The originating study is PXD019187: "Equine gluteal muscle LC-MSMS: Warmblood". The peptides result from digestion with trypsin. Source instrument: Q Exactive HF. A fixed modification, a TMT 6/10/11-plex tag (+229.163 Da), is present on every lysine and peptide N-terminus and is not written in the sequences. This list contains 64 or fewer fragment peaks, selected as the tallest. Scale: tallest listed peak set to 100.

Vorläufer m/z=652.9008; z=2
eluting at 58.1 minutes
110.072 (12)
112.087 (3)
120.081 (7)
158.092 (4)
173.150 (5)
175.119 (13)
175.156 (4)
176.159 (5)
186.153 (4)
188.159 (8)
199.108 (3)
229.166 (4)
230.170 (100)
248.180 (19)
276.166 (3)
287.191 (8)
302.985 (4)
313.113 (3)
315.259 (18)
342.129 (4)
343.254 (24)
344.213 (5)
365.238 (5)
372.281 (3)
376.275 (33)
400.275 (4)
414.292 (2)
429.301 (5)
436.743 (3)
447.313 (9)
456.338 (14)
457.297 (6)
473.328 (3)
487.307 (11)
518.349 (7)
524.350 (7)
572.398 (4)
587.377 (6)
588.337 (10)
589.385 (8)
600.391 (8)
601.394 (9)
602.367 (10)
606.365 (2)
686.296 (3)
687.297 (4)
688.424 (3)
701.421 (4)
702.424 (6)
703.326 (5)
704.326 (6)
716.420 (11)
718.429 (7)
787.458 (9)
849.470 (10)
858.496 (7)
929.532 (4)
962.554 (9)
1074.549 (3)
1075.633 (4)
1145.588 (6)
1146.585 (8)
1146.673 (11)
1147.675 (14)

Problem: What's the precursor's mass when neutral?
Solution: 1303.787 Da = 2 × (m/z − 1.00728).

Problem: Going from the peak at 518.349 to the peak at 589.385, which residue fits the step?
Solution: Between the peaks lies a gap of 71.036, matching alanine (A), for which the residue mass is 71.037.

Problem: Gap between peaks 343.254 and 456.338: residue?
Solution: For a gap of 113.084, the match is leucine or isoleucine (L/I), with residue mass 113.084.

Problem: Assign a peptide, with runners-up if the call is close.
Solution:
1) IIMEAAAK 0.99

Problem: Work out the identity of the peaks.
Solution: {"y1": 376.275, "y2": 447.313, "y3": 518.349, "y4": 589.385, "y5": 718.429, "y6": 849.470, "y7": 962.554, "b1": 343.254, "b2": 456.338, "b3": 587.377, "b4": 716.420, "b5": 787.458, "b6": 858.496, "b7": 929.532, "y2-H2O": 429.301, "a1": 315.259, "a4": 688.424, "whole tag": 230.170}